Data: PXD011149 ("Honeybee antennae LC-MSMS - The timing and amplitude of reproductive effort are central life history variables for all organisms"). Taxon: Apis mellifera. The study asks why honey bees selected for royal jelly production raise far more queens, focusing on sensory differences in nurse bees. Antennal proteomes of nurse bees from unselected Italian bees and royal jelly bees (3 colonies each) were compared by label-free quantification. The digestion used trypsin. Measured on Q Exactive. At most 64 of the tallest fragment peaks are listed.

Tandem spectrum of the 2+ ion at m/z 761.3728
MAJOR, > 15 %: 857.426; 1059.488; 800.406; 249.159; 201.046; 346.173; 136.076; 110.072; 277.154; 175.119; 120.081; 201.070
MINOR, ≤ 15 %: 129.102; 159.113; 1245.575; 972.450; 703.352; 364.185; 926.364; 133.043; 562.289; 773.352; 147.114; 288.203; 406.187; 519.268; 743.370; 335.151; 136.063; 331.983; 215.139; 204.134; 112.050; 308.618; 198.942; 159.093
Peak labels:
- Imm-C(cam), 133.04
- Imm-Y, 136.08
- y1, 175.12
- a2, 249.16
- b2, 277.15
- y2, 335.15
- b3-H2O, 346.17
- b3, 364.19
- y3, 406.19
- y4, 519.27
- y6, 703.35
- y7, 800.41
- y8, 857.43
- y9, 972.45
- y10, 1059.49
- y12, 1245.58
Assignment: LYSVSDGPPSLAC(cam)R - 99%
Mods: carbamidomethylation on C13; Molecular formula: C65H104N18O22S; Explained intensity: 69%; Protein's organism: Apis mellifera